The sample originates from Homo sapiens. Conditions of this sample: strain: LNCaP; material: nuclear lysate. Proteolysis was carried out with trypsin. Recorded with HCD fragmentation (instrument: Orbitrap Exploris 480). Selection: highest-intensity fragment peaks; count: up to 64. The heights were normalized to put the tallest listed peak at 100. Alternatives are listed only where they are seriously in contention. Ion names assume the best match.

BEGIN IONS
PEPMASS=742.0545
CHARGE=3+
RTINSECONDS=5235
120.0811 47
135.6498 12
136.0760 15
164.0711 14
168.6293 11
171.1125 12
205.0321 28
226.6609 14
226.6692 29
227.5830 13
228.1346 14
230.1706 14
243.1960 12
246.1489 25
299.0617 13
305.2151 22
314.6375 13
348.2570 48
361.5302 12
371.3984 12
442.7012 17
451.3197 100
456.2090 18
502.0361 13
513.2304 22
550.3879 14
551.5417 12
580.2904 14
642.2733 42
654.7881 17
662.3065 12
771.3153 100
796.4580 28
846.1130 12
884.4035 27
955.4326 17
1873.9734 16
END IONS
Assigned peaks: y1 +K(tmtpro) 451.3197, y2 +V 550.3879, y4 +DM 796.4580, b1 +(tmtpro)-C(triox) 456.2090, b2 +G 513.2304, b3 +E 642.2733, b4 +E 771.3153, b5 +I 884.4035, b6 +A 955.4326, int. AV 171.1125, int. VQ 228.1346, F immonium 120.0811, intact tag 305.2151
Candidates:
1) (tmtpro)-C(triox)GEEIAVQFVDMVK(tmtpro): 0.90
Mods: a TMTpro tag on the N-terminus, trioxidation on C1 and a TMTpro tag on K14
Theoretical neutral mass: 2223.1412 Da
Bond coverage: 9 of 13
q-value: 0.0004
Protein match: D-3-phosphoglycerate dehydrogenase (PHGDH, O43175)
Position in protein: 295-308
Protein's organism: Homo sapiens